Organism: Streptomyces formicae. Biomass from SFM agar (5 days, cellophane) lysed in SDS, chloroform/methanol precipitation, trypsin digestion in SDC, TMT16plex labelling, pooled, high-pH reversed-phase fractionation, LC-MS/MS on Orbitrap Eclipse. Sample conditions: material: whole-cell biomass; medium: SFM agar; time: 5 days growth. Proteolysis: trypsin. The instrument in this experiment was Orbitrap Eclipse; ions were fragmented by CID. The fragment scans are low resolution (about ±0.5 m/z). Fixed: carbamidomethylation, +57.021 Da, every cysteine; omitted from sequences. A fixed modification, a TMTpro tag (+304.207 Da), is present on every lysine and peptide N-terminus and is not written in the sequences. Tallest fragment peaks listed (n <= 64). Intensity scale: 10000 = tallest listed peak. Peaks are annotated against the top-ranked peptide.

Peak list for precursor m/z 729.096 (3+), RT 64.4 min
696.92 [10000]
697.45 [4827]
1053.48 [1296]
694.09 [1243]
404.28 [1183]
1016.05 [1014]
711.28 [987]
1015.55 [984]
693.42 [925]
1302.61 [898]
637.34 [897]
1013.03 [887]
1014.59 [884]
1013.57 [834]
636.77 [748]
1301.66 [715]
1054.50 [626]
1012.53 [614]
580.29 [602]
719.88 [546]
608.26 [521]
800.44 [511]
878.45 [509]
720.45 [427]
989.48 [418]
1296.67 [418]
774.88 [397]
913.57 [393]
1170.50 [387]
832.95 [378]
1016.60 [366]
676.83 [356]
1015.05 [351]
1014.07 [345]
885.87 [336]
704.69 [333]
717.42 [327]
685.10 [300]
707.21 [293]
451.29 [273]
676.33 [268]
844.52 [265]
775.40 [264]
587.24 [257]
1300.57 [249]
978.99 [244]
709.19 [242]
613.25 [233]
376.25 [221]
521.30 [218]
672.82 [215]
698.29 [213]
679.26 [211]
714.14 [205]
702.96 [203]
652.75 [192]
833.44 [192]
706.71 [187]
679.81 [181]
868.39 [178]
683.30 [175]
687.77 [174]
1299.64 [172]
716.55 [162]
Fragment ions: y(1) +K (451.29) | y(2) +E (580.29) | y(3) +G (637.34) | y(4) +Y (800.44) | y(5) +L (913.57) | y(6) +V (1012.53) | y(9)(2+) +KGY (832.95) | b(2) +TD (521.30) | b(6)(2+) (636.77) | b(7)(2+) +L (693.42) | b(8)(2+) +Y (774.88)
Proposed sequence: TDKGYVLYGEK, probability 0.90
Chemical formula: C82[13C]21H164N16[15N]6O28
Monoisotopic mass: 2184.2612 Da
Explained intensity: 14%
Backbone bonds with an ion: 7 of 10
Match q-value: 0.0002
Organism: Streptomyces formicae